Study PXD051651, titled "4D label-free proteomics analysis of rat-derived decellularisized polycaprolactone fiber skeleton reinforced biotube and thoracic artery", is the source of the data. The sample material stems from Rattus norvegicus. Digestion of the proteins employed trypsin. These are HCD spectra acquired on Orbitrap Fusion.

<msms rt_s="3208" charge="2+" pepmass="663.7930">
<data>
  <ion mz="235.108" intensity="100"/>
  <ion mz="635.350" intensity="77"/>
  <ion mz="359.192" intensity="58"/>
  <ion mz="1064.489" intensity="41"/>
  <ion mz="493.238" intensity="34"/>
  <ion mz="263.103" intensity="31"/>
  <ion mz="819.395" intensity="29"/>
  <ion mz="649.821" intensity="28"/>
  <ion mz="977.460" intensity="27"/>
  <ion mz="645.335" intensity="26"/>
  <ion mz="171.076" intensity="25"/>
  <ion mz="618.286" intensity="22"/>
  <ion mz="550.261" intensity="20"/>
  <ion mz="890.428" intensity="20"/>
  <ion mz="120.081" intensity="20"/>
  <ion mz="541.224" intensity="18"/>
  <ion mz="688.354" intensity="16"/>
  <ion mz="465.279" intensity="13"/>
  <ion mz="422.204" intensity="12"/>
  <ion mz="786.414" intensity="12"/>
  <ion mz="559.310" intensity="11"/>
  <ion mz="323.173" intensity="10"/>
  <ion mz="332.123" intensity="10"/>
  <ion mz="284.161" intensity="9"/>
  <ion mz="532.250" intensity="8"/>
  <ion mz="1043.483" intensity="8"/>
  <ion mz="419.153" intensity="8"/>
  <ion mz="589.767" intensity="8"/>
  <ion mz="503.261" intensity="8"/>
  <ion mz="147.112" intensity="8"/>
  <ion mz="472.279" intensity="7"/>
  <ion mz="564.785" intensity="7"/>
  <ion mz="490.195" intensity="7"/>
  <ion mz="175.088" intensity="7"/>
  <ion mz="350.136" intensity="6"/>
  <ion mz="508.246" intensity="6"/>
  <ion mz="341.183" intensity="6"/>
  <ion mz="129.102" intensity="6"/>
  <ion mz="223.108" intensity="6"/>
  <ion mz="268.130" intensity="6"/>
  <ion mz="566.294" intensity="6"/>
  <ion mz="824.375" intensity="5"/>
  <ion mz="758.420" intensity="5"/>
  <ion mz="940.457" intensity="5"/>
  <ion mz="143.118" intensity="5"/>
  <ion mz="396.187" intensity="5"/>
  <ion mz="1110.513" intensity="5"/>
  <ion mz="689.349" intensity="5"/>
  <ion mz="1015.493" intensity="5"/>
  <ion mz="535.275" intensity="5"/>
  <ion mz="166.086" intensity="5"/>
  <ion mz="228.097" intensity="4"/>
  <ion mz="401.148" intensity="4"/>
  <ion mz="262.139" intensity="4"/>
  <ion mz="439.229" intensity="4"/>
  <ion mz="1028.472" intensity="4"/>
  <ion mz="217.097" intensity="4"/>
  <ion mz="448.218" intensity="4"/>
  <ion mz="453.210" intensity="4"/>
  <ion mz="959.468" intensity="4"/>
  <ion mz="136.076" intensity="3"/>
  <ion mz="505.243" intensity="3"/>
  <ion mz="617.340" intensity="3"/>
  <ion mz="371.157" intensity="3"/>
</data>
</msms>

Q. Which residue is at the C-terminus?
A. Lysine, symbol K.

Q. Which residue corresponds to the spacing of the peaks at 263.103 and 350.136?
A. Between the peaks lies a gap of 87.033, matching serine (S), for which the residue mass is 87.032.

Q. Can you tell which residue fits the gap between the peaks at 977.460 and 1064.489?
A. The two peaks differ by 87.029; this matches serine (S), residue mass 87.032.

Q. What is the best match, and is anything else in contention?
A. DFSSAMESLPDK [0.90]

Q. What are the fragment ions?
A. 120.081 immonium F | 129.102 y(1)-18 | 147.112 y(1) | 235.108 a(2) | 262.139 y(2) | 263.103 b(2) | 332.123 b(3)-18 | 341.183 y(3)-18 | 350.136 b(3) | 359.192 y(3) | 419.153 b(4)-18 | 472.279 y(4) | 490.195 b(5)-18 | 559.310 y(5) | 688.354 y(6) | 819.395 y(7) | 890.428 y(8) | 977.460 y(9) | 1064.489 y(10)

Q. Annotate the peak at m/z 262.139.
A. The identity of the m/z 262.139 peak is y(2): the last 2 residues (DK), charge 1+.